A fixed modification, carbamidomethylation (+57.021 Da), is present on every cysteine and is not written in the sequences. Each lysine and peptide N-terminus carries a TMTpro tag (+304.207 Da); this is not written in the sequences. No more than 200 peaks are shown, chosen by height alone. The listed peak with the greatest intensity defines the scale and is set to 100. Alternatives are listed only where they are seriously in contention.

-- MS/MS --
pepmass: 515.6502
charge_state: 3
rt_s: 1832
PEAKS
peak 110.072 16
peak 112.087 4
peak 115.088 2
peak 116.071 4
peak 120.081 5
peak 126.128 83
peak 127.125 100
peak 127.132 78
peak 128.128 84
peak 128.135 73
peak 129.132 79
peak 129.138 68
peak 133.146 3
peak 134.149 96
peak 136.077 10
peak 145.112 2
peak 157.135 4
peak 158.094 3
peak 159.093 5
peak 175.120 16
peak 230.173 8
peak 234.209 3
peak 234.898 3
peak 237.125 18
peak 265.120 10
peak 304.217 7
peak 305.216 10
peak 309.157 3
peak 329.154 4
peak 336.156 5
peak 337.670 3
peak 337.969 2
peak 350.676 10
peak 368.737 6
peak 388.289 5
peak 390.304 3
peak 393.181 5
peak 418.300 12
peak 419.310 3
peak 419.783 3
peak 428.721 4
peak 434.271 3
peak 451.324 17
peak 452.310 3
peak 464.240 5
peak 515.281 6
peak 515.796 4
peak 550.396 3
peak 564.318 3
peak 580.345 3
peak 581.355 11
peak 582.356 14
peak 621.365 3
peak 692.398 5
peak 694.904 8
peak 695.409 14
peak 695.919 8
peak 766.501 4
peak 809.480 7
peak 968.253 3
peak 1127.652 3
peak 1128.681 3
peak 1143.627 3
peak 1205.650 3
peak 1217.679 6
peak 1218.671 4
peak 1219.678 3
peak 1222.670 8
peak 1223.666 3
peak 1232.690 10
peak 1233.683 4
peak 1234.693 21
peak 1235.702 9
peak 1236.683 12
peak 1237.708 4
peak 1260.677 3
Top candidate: IYLDEKR - fairly high, 95%
Theoretical neutral mass: 1543.9219 Da
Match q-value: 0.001
Protein match: SPARC-like protein 1 (Sparcl1, P70663)
Residues: 546-552
Species: Mus musculus
Interpreted peaks:
- y1+ +R, 175.120
- y2++ +K, 304.217
- y3++ +E, 368.737
- y6+ +YLD, 1127.652
- y6++, 564.318
- b1+ +I, 418.300
- b2+ +Y, 581.355
- b4+ +LD, 809.480
- y1-NH3+, 158.094
- a1+, 390.304
- imm(R-NH3), 112.087
- imm(Y), 136.077
- whole tag, 305.216
- reporter, 126.128
- reporter, 127.125
- reporter, 127.132
- reporter, 128.128
- reporter, 128.135
- reporter, 129.132
- reporter, 129.138
- reporter, 133.146
- reporter, 134.149

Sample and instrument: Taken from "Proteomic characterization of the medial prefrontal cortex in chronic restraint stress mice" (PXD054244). The sample originates from Mus musculus. Recorded for this sample: material: medial prefrontal cortex. Digestion: trypsin. Source instrument: Orbitrap Fusion Lumos.